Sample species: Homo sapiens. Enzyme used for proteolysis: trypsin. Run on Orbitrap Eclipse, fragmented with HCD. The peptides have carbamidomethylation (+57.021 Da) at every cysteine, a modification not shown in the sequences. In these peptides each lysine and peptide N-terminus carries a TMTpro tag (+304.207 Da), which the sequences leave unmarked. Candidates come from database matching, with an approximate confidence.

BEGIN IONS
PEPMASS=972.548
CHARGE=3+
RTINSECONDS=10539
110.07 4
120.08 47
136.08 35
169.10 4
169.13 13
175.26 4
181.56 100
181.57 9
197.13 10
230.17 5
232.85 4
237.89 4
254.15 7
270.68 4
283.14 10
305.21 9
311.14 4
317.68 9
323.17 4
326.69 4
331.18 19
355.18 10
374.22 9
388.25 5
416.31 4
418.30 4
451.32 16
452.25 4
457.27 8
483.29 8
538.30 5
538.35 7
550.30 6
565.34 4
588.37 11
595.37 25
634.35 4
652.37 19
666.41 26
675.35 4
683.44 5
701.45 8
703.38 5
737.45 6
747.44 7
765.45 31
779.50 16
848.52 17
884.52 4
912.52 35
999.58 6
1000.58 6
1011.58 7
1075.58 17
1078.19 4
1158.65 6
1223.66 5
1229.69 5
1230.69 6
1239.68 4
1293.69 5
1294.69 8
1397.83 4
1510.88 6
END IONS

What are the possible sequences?
1. M[Oxidation]LSIFYFAIPVGSGLGYIAGSK [very strong, 99%]

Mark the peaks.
{"imm. F": 120.08, "b5": 912.52, "imm. Y": 136.08, "b4": 765.45, "y4": 666.41, "y3": 595.37, "b3": 652.37, "b5-CH4SO": 848.52, "b6": 1075.58, "y5": 779.50, "y1": 451.32, "PV-CO internal": 169.13, "b3-CH4SO": 588.37, "FY-CO internal": 283.14, "PV internal": 197.13, "whole tag": 305.21, "b4-CH4SO": 701.45, "b8 13C": 1294.69, "b4-H2O": 747.44, "PVG internal": 254.15, "y2": 538.35, "b6-CH4SO": 1011.58, "y7 13C": 1000.58, "b7-CH4SO": 1158.65, "b8-CH4SO 13C": 1230.69, "y7": 999.58, "a4": 737.45, "b8": 1293.69, "b8-CH4SO": 1229.69, "a5": 884.52, "b3-H2O": 634.35, "b2": 565.34, "FY internal": 311.14, "b1": 452.25}

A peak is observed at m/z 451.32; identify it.
Peak m/z 451.32 -> y1: the last residue (K), charge 1+.

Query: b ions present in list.
b1, b2, b3, b4, b5, b6 and b8.